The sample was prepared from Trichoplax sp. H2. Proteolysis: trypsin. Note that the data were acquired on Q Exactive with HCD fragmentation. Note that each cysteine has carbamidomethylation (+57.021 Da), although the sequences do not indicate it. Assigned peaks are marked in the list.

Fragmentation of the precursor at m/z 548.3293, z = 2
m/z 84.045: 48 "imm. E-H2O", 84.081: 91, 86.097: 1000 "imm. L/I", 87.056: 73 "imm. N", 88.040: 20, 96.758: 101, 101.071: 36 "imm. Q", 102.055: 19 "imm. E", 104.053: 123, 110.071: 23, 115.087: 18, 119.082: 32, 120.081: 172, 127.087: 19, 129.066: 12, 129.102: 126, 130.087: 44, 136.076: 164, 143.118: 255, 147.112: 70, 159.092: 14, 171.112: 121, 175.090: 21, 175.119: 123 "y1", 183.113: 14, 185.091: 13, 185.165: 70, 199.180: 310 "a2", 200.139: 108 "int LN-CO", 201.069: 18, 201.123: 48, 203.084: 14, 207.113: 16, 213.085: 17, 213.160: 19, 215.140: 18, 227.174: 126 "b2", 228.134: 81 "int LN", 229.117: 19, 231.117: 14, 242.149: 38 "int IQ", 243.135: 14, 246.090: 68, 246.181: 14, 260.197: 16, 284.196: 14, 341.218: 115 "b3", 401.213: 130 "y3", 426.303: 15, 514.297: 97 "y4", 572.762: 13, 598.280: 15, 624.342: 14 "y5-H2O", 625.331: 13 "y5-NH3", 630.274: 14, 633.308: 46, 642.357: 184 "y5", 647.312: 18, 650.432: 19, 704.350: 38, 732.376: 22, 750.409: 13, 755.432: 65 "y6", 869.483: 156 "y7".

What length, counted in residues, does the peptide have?
The peptide is 9 residues long.

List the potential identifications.
LLNIQIPER
Assignment confidence: high, 99%